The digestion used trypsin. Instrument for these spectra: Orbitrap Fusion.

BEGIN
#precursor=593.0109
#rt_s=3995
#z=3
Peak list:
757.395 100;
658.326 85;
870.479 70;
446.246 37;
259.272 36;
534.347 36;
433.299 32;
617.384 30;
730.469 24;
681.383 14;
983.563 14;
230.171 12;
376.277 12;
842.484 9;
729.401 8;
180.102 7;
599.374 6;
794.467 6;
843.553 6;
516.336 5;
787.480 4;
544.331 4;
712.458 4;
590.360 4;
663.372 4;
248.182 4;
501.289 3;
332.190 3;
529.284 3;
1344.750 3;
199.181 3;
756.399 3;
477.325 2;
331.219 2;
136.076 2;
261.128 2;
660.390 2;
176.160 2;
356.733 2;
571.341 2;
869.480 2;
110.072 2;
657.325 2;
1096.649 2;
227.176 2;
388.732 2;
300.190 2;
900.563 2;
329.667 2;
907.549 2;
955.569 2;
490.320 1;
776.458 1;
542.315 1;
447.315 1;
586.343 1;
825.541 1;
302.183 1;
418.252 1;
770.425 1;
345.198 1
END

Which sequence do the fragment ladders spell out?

Since the precursor at m/z 593.0109 has charge 3+, its neutral mass is 1776.011 Da.

With water plus a proton (19.018) as the starting point, the y ladder from the C-terminus reads:
y1 376.277: +357.259 = K(+229.16)
y2 433.299: +57.022 = G
y3 534.347: +101.048 = T
y4 681.383: +147.036 = M(+15.99)
y5 794.467: +113.084 = L/I
y6 907.549: +113.082 = L/I
Subtract the last y ion from the whole peptide (MH+): 869.47 = a gap (residues unknown)

The b ions, taken from the N-terminus, build up from a proton (1.007):
b1 331.219: +330.212 = T with the terminal +229.16
b2 446.246: +115.027 = D
b4 658.326: +212.080 = a gap that fits D + P (order open)
b5 757.395: +99.069 = V
b6 870.479: +113.084 = L/I
b7 983.563: +113.084 = L/I
b8 1096.649: +113.086 = L/I

So far the sequence reads [TMT6plex]-TD<gap 212.080>VLLLM[Oxidation]TGK[TMT6plex], with masses in place of the unread parts. L = Leu or Ile.

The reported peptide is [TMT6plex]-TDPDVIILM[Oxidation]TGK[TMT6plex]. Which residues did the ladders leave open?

- PD: calculated 212.080, observed 212.080
The peptide's calculated mass is 1776.011 Da.

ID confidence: 99%
Ion assignments: 376.277 y1; 433.299 y2; 534.347 y3; 681.383 y4; 794.467 y5; 907.549 y6; 331.219 b1; 446.246 b2; 658.326 b4; 757.395 b5; 870.479 b6; 983.563 b7; 1096.649 b8; 516.336 y3-18; 617.384 y4-64; 663.372 y4-18; 332.190 y4-18(2+); 730.469 y5-64; 776.458 y5-18; 388.732 y5-18(2+); 843.553 y6-64; 418.252 a2; 729.401 a5; 842.484 a6; 955.569 a7; 199.181 internal II-28; 227.176 internal II; 261.128 internal LM[Oxidation]; 230.171 intact tag